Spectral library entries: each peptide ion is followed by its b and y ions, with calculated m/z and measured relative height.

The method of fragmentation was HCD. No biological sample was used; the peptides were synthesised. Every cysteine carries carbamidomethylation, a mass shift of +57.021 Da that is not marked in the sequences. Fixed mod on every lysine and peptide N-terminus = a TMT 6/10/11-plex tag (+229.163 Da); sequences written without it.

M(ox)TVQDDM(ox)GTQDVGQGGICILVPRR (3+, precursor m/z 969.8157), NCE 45
175.119  100 = y1
214.640  3 = y3++
264.174  2 = y4++
320.716  2 = y5++
331.220  5 = y2
377.206  13 = b1
428.273  25 = y3
457.274  3 = y7++
478.253  15 = b2
527.341  9 = y4
542.326  3 = y9++
570.837  5 = y10++
577.322  17 = b3
640.425  9 = y5
663.377  8 = y12++
705.380  10 = b4
712.911  30 = y13++
753.509  4 = y6
770.425  2 = y14++
820.407  5 = b5
834.454  5 = y15++
913.540  8 = y7
935.434  11 = b6
1026.624  3 = y8
1083.646  3 = y9
1140.667  7 = y10
1268.726  10 = y11
1325.747  5 = y12

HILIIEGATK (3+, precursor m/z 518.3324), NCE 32
239.165  5 = y2++
240.660  5 = b2++
274.684  1 = y3++
297.202  41 = b3++
353.744  46 = b4++
367.229  16 = b1
367.716  1 = y5++
376.276  34 = y1
410.286  8 = b5++
424.258  1 = y6++
474.808  7 = b6++
477.323  52 = y2
480.313  39 = b2
503.318  11 = b7++
548.361  21 = y3
593.397  100 = b3
605.382  92 = y4
706.481  91 = b4
734.425  54 = y5
819.565  14 = b5
847.509  15 = y6
948.608  4 = b6
960.593  2 = y7
1005.629  2 = b7

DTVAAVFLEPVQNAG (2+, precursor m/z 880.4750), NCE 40
147.076  5 = y2
261.119  2 = y3
345.197  12 = b1
389.178  2 = y4
446.245  22 = b2
545.313  33 = b3
585.299  3 = y6
616.350  61 = b4
687.387  100 = b5
786.456  71 = b6
933.524  31 = b7
1046.608  6 = b8
1175.651  5 = b9

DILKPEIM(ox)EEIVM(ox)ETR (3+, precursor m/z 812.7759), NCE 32
175.119  20 = y1
276.167  68 = y2
345.197  25 = b1
405.209  3 = y3
458.281  14 = b2
464.815  100 = b4++
513.342  3 = b5++
552.245  2 = y4
571.365  15 = b3
577.863  67 = b6++
634.405  33 = b7++
651.313  3 = y5
707.923  12 = b8++
754.852  5 = y12++
772.444  24 = b9++
836.965  31 = b10++
893.507  29 = b11++
928.623  10 = b4
933.481  6 = y13++
943.041  22 = b12++
990.023  6 = y14++
1016.559  5 = b13++
1022.482  5 = y8
1046.565  4 = y15++
1081.080  10 = b14++
1131.604  6 = b15++
1169.518  3 = y9
1282.602  6 = y10
1508.697  8 = y12

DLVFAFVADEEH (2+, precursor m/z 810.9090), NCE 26
156.077  100 = y1
285.119  26 = y2
345.197  7 = b1
414.162  16 = y3
458.281  12 = b2
529.189  14 = y4
557.350  19 = b3
600.226  19 = y5
699.294  6 = y6
704.418  13 = b4
775.455  26 = b5
846.363  5 = y7
917.400  4 = y8
922.524  30 = b6
1021.592  20 = b7
1064.468  5 = y9
1092.629  8 = b8
1163.537  3 = y10
1207.656  17 = b9
1336.699  14 = b10
1465.741  30 = b11

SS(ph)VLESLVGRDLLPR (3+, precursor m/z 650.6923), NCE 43
175.119  62 = y1
272.172  55 = y2
317.202  22 = b1
385.256  13 = y3
413.748  7 = y7++
463.283  5 = y8++
484.201  6 = b2
498.340  100 = y4
519.825  8 = y9++
563.341  54 = y10++
583.269  8 = b3
613.367  25 = y5
627.862  10 = y11++
684.404  13 = y12++
696.353  12 = b4
726.868  10 = b11++
733.938  16 = y13++
769.468  7 = y6
783.411  6 = b12++
825.396  7 = b5

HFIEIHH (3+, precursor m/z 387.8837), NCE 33
156.077  68 = y1
184.118  8 = b1++
257.652  5 = b2++
293.136  12 = y2
314.194  3 = b3++
367.229  100 = b1
378.716  6 = b4++
398.211  3 = y6++
406.220  7 = y3
514.298  46 = b2
535.262  12 = y4
627.382  9 = b3
648.346  4 = y5
756.424  31 = b4
869.508  6 = b5

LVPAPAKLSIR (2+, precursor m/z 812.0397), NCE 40
175.119  14 = y1
288.203  2 = y2
343.254  100 = b1
375.235  2 = y3
442.323  38 = b2
488.319  3 = y4
507.337  4 = y7++
539.375  2 = b3
542.856  1 = y8++
568.384  2 = b7++
591.382  8 = y9++
610.413  3 = b4
640.916  2 = y10++
668.442  1 = b9++
845.577  1 = y5
1013.667  10 = y7
1084.704  4 = y8
1181.757  79 = y9
1280.825  16 = y10
1448.960  4 = b10

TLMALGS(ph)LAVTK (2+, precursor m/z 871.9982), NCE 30
331.218  24 = b1
376.276  95 = y1
444.302  46 = b2
477.323  71 = y2
575.342  47 = b3
576.392  37 = y3
646.380  56 = b4
647.429  39 = y4
759.464  100 = b5
760.513  35 = y5
816.485  35 = b6
984.533  10 = y7
1266.673  15 = b10

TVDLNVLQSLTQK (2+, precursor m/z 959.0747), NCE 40
331.218  38 = b1
376.276  33 = y1
430.286  17 = b2
504.334  20 = y2
545.313  100 = b3
605.382  27 = y3
658.397  22 = b4
718.466  9 = y4
744.435  11 = y11++
772.440  65 = b5
805.498  18 = y5
871.509  32 = b6
933.557  10 = y6
984.593  14 = b7
1046.641  9 = y7
1112.651  7 = b8
1145.709  3 = y8
1199.683  3 = b9
1259.752  3 = y9
1372.836  2 = y10

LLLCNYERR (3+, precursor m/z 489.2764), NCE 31
166.114  100 = y2++
175.119  30 = y1
230.635  2 = y3++
312.167  5 = y4++
331.220  6 = y2
343.254  17 = b1
369.188  5 = y5++
449.203  4 = y6++
456.338  56 = b2
460.263  4 = y3
505.745  4 = y7++
562.287  12 = y8++
569.422  43 = b3
623.326  4 = y4
646.355  20 = b8++
729.453  10 = b4
737.369  3 = y5
843.496  10 = b5
897.400  2 = y6
1006.559  3 = b6
1135.602  21 = b7

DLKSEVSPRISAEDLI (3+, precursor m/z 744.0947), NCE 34
132.102  37 = y1
245.186  19 = y2
345.197  50 = b1
408.273  25 = b3++
451.789  12 = b4++
458.281  12 = b2
516.310  56 = b5++
565.845  31 = b6++
609.361  44 = b7++
887.001  6 = y14++
916.510  19 = y8
936.036  12 = b13++
943.543  25 = y15++
993.549  100 = b14++
1013.563  6 = y9
1050.091  19 = b15++
1100.595  6 = y10
1199.663  12 = y11